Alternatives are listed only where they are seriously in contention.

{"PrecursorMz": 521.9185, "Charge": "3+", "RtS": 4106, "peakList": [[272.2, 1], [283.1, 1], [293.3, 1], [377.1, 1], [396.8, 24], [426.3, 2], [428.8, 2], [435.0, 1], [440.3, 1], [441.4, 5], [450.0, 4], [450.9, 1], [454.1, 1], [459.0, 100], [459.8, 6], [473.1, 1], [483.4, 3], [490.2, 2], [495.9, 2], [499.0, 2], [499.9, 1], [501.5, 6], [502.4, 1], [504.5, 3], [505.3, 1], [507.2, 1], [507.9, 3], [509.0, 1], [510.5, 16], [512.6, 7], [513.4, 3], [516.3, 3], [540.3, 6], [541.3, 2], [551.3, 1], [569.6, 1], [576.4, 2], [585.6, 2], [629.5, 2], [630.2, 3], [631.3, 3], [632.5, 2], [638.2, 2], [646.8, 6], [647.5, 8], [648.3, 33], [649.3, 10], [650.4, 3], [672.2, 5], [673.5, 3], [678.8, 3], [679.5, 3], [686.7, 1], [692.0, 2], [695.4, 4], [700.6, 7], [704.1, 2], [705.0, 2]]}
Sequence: FGGDRDGYRGGPGPR
Certainty: 99%
Modified residues: none
Theoretical neutral mass: 1562.7338 Da
Mass error: -0.1 ppm
Matched intensity: 58%
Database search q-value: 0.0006
Observed mass: 1562.734 Da
Residues whose order the peaks leave open: F1-D4, R5-D6, G7-R9, G11-G13
Assigned peaks: y5 = 483.4, y6 = 540.3, y9^2 = 459.0, y11^3 = 396.8, b6 = 648.3, b13^2 = 646.8, b14^2 = 695.4, b6-NH3 = 631.3, b6 iso1 = 649.3

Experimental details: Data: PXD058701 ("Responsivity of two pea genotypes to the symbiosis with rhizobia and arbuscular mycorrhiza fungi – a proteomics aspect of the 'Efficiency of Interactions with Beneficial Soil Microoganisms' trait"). The sample analysed here came from Lathyrus oleraceus. Proteins were cut into peptides with trypsin. The instrument in this experiment was LTQ Orbitrap; ions were fragmented by CID. The fragment scans are low resolution (about ±0.5 m/z).